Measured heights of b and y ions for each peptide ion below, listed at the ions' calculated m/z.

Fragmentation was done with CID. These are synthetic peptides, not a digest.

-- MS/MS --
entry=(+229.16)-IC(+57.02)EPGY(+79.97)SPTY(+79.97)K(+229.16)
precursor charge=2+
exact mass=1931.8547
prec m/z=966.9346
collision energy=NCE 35
343.254; 19 [b1] / 376.276; 20 [y1] / 503.285; 23 [b2] / 602.748; 2 [y7 2+] / 619.305; 14 [y2]
632.328; 100 [b3] / 651.275; 4 [y8 2+] / 715.796; 2 [y9 2+] / 720.353; 7 [y3] / 729.380; 4 [b4]
786.402; 9 [b5] / 795.811; 2 [y10 2+] / 817.406; 32 [y4] / 904.438; 38 [y5] / 1029.431; 23 [b6]
1116.463; 11 [b7] / 1147.468; 5 [y6] / 1204.489; 30 [y7] / 1213.516; 3 [b8] / 1301.542; 64 [y8]
1314.564; 5 [b9] / 1557.594; 6 [b10] / 1590.615; 3 [y10]

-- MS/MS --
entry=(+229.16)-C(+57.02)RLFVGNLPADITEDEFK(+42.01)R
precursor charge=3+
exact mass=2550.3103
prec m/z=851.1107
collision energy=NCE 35
273.655; 2 [b2 2+] / 330.197; 2 [b3 2+] / 345.224; 8 [y2] / 368.685; 2 [y5 2+] / 390.201; 2 [b1]
403.731; 3 [b4 2+] / 433.206; 4 [y6 2+] / 453.265; 4 [b5 2+] / 481.776; 4 [b6 2+] / 483.730; 2 [y7 2+]
492.293; 10 [y3] / 538.797; 68 [b7 2+] / 540.272; 8 [y8 2+] / 546.302; 8 [b2] / 595.339; 36 [b8 2+]
621.336; 25 [y4] / 633.304; 4 [y10 2+] / 643.866; 10 [b9 2+] / 659.386; 7 [b3] / 679.384; 11 [b10 2+]
681.830; 15 [y11 2+] / 736.362; 100 [y5] / 738.372; 14 [y12 2+] / 793.440; 25 [b12 2+] / 795.394; 12 [y13 2+]
806.454; 24 [b4] / 823.905; 38 [y14 2+] / 843.964; 5 [b13 2+] / 865.405; 15 [y6] / 873.439; 4 [y15 2+]
905.523; 6 [b5] / 908.485; 15 [b14 2+] / 946.973; 9 [y16 2+] / 962.544; 9 [b6] / 966.453; 63 [y7]
1003.515; 8 [y17 2+] / 1030.520; 14 [b16 2+] / 1076.587; 15 [b7] / 1079.537; 46 [y8] / 1081.566; 6 [y18 2+]
1104.054; 16 [b17 2+] / 1189.107; 26 [b18 2+] / 1189.671; 30 [b8] / 1194.564; 16 [y9] / 1265.601; 10 [y10]
1286.724; 1 [b9] / 1357.761; 6 [b10] / 1362.654; 35 [y11] / 1472.788; 7 [b11] / 1475.738; 1 [y12]
1646.802; 1 [y14]

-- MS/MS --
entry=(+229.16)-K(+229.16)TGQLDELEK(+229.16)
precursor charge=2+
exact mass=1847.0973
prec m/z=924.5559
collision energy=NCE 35
376.276; 30 [y1] / 505.318; 12 [y2] / 551.337; 8 [b6 2+] / 587.428; 25 [b1] / 615.858; 6 [b7 2+]
618.402; 25 [y3] / 672.400; 4 [b8 2+] / 688.476; 8 [b2] / 736.922; 5 [b9 2+] / 745.497; 6 [b3]
747.445; 77 [y4] / 862.472; 16 [y5] / 873.556; 18 [b4] / 975.556; 10 [y6] / 986.640; 11 [b5]
1101.667; 100 [b6] / 1103.615; 5 [y7] / 1160.636; 16 [y8] / 1230.709; 19 [b7] / 1261.684; 30 [y9]
1343.793; 9 [b8] / 1472.836; 26 [b9]

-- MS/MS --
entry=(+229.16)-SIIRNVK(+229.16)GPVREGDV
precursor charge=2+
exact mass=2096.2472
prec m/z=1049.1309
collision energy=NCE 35
699.471; 1 [b4] / 761.995; 2 [b10 2+] / 771.400; 2 [y7] / 828.421; 1 [y8] / 834.491; 2 [y13 2+]
840.046; 2 [b11 2+] / 891.033; 2 [y14 2+] / 904.567; 9 [b12 2+] / 912.583; 3 [b6] / 933.078; 7 [b13 2+]
990.591; 100 [b14 2+] / 1269.841; 1 [b7] / 1398.790; 2 [y11]

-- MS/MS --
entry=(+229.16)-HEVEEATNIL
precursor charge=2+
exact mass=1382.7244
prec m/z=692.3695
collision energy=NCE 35
359.229; 1 [y3] / 427.216; 1 [b5 2+] / 462.735; 4 [b6 2+] / 513.259; 4 [b7 2+] / 570.280; 45 [b8 2+]
595.340; 2 [b3] / 626.822; 100 [b9 2+] / 660.356; 4 [y6] / 724.383; 2 [b4] / 853.425; 2 [b5]
924.462; 4 [b6] / 1025.510; 3 [b7] / 1139.553; 2 [b8]

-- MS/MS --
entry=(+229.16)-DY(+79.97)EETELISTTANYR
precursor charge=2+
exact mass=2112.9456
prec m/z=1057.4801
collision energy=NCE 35
338.182; 3 [y2] / 345.197; 10 [b1] / 452.225; 5 [y3] / 523.262; 14 [y4] / 584.304; 1 [y10 2+]
588.227; 5 [b2] / 624.310; 18 [y5] / 699.349; 3 [y12 2+] / 717.269; 16 [b3] / 725.358; 21 [y6]
763.870; 2 [y13 2+] / 812.390; 100 [y7] / 846.312; 30 [b4] / 885.385; 3 [y14 2+] / 925.474; 38 [y8]
947.360; 7 [b5] / 1038.558; 47 [y9] / 1076.402; 31 [b6] / 1167.600; 16 [y10] / 1189.486; 52 [b7]
1268.648; 25 [y11] / 1302.570; 73 [b8] / 1389.602; 2 [b9] / 1397.691; 12 [y12] / 1526.733; 3 [y13]
1591.698; 5 [b11] / 1769.763; 9 [y14] / 1776.778; 3 [b13] / 1939.841; 6 [b14]

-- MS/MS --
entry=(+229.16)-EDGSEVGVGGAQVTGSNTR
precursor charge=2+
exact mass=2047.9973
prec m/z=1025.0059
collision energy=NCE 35
359.213; 16 [b1] / 474.240; 95 [b2] / 477.242; 3 [y4] / 531.261; 5 [b3] / 534.263; 10 [y5]
618.293; 14 [b4] / 635.311; 22 [y6] / 734.379; 11 [y7] / 747.336; 65 [b5] / 846.404; 44 [b6]
862.438; 10 [y8] / 903.426; 41 [b7] / 933.475; 8 [y9] / 990.496; 16 [y10] / 1002.494; 51 [b8]
1047.518; 61 [y11] / 1059.516; 12 [b9] / 1116.537; 8 [b10] / 1146.586; 13 [y12] / 1187.574; 15 [b11]
1203.608; 71 [y13] / 1302.676; 43 [y14] / 1315.633; 21 [b12] / 1414.701; 23 [b13] / 1431.719; 14 [y15]
1515.749; 8 [b14] / 1518.751; 6 [y16] / 1572.770; 3 [b15] / 1575.772; 100 [y17] / 1659.802; 2 [b16]
1690.799; 16 [y18] / 1773.845; 3 [b17] / 1874.893; 5 [b18]

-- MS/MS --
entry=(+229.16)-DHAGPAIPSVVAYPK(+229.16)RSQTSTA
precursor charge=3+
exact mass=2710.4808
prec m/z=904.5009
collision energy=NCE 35
305.661; 5 [b4 2+] / 345.197; 34 [b1] / 354.187; 4 [b5 2+] / 375.691; 7 [y7 2+] / 389.706; 24 [b6 2+]
446.248; 18 [b7 2+] / 482.256; 30 [b2] / 507.241; 3 [y5] / 538.290; 3 [b9 2+] / 553.293; 29 [b3]
554.320; 6 [y8 2+] / 587.825; 8 [b10 2+] / 594.273; 4 [y6] / 602.846; 15 [y9 2+] / 610.315; 31 [b4]
637.359; 12 [b11 2+] / 672.877; 12 [b12 2+] / 684.378; 16 [y10 2+] / 707.367; 10 [b5] / 719.896; 9 [y11 2+]
750.374; 15 [y7] / 754.409; 5 [b13 2+] / 769.430; 18 [y12 2+] / 778.405; 36 [b6] / 802.935; 11 [b14 2+]
818.965; 8 [y13 2+] / 862.481; 12 [y14 2+] / 891.489; 40 [b7] / 911.007; 44 [y15 2+] / 967.549; 15 [y16 2+]
981.564; 5 [b15 2+] / 988.541; 2 [b8] / 1003.068; 5 [y17 2+] / 1051.594; 50 [y18 2+] / 1059.615; 4 [b16 2+]
1075.573; 3 [b9] / 1080.105; 100 [y19 2+] / 1103.131; 2 [b17 2+] / 1107.632; 6 [y8] / 1115.623; 43 [y20 2+]
1167.160; 5 [b18 2+] / 1174.642; 8 [b10] / 1184.153; 78 [y21 2+] / 1204.685; 45 [y9] / 1217.684; 2 [b19 2+]
1261.200; 4 [b20 2+] / 1273.710; 4 [b11] / 1344.747; 4 [b12] / 1367.748; 17 [y10] / 1438.785; 14 [y11]
1507.811; 3 [b13] / 1537.854; 9 [y12] / 1636.922; 2 [y13] / 1723.954; 1 [y14] / 1821.007; 21 [y15]

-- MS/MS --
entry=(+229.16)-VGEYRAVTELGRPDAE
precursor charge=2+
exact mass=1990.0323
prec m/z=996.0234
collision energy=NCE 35
329.239; 1 [b1] / 386.260; 1 [b2] / 431.177; 1 [y4] / 515.303; 5 [b3] / 644.300; 1 [y6]
674.377; 2 [b10 2+] / 678.366; 1 [b4] / 702.888; 2 [b11 2+] / 738.876; 6 [y13 2+] / 757.384; 8 [y7]
780.938; 9 [b12 2+] / 829.465; 4 [b13 2+] / 831.908; 3 [y15 2+] / 834.467; 2 [b5] / 886.978; 100 [b14 2+]
905.504; 1 [b6] / 922.497; 16 [b15 2+] / 1004.573; 1 [b7] / 1086.543; 1 [y10] / 1157.580; 2 [y11]
1234.663; 6 [b9] / 1476.744; 1 [y13]

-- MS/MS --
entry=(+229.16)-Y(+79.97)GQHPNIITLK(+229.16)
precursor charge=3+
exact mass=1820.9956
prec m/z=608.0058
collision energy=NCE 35
376.276; 34 [y1] / 398.173; 15 [b4 2+] / 446.699; 2 [b5 2+] / 473.200; 1 [b1] / 489.360; 33 [y2]
503.721; 47 [b6 2+] / 514.339; 27 [y7 2+] / 530.221; 3 [b2] / 560.263; 50 [b7 2+] / 582.869; 2 [y8 2+]
590.407; 92 [y3] / 616.805; 13 [b8 2+] / 658.280; 45 [b3] / 667.329; 2 [b9 2+] / 703.492; 70 [y4]
723.871; 3 [b10 2+] / 795.339; 100 [b4] / 816.576; 20 [y5] / 930.619; 5 [y6] / 1027.671; 8 [y7]